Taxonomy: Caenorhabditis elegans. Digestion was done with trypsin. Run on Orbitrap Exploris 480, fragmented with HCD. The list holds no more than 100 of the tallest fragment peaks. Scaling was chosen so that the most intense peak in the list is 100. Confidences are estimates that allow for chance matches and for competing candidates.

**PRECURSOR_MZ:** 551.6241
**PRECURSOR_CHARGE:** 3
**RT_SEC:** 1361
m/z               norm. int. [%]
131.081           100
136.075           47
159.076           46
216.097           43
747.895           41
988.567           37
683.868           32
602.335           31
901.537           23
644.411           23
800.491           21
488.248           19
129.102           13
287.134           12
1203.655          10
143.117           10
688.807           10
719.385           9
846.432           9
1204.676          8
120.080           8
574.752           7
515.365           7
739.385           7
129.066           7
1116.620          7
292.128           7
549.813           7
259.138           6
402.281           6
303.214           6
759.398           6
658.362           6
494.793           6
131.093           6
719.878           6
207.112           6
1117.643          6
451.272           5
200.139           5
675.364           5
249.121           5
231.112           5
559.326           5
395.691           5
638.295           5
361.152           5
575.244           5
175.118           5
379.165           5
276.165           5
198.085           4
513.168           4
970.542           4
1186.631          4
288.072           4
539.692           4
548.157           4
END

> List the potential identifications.
1. SAGAYSQSTGVEIVRK (99%)

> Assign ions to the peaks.
129.066 is internal AG, 129.102 is y1-H2O, 131.081 is a2, 136.075 is imm Y, 159.076 is b2, 198.085 is b3-H2O, 216.097 is b3, 259.138 is a4, 287.134 is b4, 292.128 is internal GAY, 303.214 is y2, 402.281 is y3, 451.272 is y8++, 494.793 is y9++, 515.365 is y4, 549.813 is y10-H2O++, 602.335 is y11++, 644.411 is y5, 675.364 is y12-NH3++, 683.868 is y12++, 719.385 is y13++, 739.385 is y14-NH3++, 747.895 is y14++, 800.491 is y7, 901.537 is y8, 988.567 is y9, 1116.620 is y10, 1186.631 is y11-NH3, 1203.655 is y11